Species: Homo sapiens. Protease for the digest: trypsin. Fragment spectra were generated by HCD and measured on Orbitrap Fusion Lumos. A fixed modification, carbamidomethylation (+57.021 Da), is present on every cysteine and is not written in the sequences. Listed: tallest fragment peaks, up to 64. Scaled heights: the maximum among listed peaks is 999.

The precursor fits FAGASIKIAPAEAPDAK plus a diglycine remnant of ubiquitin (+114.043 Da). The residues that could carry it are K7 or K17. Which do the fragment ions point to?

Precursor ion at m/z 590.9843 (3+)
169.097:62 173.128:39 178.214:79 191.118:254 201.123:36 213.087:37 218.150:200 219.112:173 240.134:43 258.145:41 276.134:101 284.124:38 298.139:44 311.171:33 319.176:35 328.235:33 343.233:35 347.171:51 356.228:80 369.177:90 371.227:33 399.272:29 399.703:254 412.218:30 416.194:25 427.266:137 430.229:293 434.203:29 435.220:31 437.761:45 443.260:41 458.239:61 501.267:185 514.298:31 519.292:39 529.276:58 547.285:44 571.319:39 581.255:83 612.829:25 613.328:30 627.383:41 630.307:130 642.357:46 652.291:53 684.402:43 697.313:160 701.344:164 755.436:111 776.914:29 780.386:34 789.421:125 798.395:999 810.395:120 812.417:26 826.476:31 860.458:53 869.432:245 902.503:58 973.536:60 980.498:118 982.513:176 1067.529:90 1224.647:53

Site = K7; peptide = FAGASIK[GG]IAPAEAPDAK. When tested against y8++ at 399.703, y4 at 430.229 and y8 at 798.395, the placement at K7 holds and the placement at K17 does not.

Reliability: very strong
Ion assignments: 169.097 AP internal; 191.118 a2; 201.123 y2-NH3; 213.087 PD internal; 218.150 y2; 219.112 b2; 240.134 APA internal; 276.134 b3; 284.124 APD internal; 298.139 PAE internal; 319.176 a4; 328.235 IK[GG]-CO internal; 347.171 b4; 356.228 IK[GG] internal; 369.177 APAE internal; 399.703 y8++; 412.218 y4-H2O; 416.194 b5-H2O; 427.266 K[GG]IA internal; 430.229 y4; 434.203 b5; 435.220 y9++; 443.260 SIK[GG] internal; 501.267 y5; 514.298 ASIK[GG] internal; 519.292 a6; 529.276 b6-H2O; 547.285 b6; 571.319 b11++; 581.255 PAEAPD internal; 612.829 y11++; 613.328 y11++ 13C; 630.307 y6; 701.344 y7; 776.914 y15++; 780.386 y8-H2O; 789.421 b7; 798.395 y8; 869.432 y9; 902.503 b8; 973.536 b9; 982.513 y10; 1224.647 y11
Likely also present: ISGLIYEETR [z=2] - 258.145 b3; 371.227 b4; 697.313 y5; 810.395 y6; 980.498 y8; 1067.529 y9